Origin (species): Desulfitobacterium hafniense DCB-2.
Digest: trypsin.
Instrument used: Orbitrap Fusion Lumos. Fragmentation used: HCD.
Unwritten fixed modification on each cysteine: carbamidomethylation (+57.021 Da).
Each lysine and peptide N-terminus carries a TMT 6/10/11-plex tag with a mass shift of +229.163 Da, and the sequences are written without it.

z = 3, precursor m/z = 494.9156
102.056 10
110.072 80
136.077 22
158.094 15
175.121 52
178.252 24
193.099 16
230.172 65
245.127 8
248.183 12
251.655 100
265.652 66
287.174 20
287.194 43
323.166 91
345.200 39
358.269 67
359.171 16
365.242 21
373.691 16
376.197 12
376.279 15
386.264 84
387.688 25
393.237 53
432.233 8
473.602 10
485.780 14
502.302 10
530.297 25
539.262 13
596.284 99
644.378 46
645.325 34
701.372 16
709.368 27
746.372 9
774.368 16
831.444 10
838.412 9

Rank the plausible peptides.
YHDEIGYNSR
P(correct): 99%

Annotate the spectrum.
y1+ 175.121
y3+ 376.197
y4+ 539.262
y5+ 596.284
y6+ 709.368
y7+ 838.412
b1+ 393.237
b2+ 530.297
b2++ 265.652
b3+ 645.325
b3++ 323.166
b4+ 774.368
b4++ 387.688
y1-NH3+ 158.094
y2-NH3+ 245.127
y3-NH3+ 359.171
a1+ 365.242
a2+ 502.302
a4+ 746.372
Imm-E 102.056
Imm-H 110.072
Imm-Y 136.077
tag ion 230.172